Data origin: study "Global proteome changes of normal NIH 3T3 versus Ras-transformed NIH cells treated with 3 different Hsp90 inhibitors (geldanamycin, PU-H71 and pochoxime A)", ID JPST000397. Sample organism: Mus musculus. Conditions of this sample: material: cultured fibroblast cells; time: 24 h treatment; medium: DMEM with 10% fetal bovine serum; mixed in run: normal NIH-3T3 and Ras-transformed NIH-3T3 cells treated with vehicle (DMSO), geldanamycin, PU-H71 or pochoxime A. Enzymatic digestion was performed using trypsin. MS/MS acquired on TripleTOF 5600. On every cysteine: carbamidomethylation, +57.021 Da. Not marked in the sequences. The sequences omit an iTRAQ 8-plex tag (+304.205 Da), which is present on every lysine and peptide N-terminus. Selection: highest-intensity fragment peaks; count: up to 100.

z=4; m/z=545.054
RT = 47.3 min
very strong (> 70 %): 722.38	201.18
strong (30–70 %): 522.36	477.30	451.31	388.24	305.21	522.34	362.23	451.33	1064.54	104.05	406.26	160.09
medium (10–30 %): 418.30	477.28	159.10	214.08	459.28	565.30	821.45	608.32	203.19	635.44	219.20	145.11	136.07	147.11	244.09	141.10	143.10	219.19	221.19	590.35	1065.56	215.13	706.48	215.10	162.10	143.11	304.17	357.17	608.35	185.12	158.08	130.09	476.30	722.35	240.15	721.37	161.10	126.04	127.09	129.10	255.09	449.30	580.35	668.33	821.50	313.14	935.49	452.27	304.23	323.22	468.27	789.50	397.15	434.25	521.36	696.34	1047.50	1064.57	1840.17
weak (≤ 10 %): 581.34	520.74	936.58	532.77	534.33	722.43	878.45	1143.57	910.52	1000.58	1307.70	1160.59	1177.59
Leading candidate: TAMNVNEIFM[+15.9949]AIAK
Assignment confidence: near certain
Other candidates: -
Modified residues: oxidation on M10
Molecular formula: C82[13C]14H161N23[15N]2O27S2
Intensity explained: 34%
Bond coverage: 12 of 13
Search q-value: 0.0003
Precursor neutral mass: 2176.187 Da
Order taken from the database: F9-M10
Assigned peaks:
104.05 M immonium
305.21 intact tag
406.26 b1
449.30 a2
451.31 y1
459.28 b2-18
477.30 b2
522.36 y2
580.35 a3
608.35 b3
635.44 y3
706.48 y4
722.38 b4
821.45 b5
935.49 b6
936.58 y6-64
1000.58 y6
1047.50 b7-17
1064.54 b7
1160.59 b8-17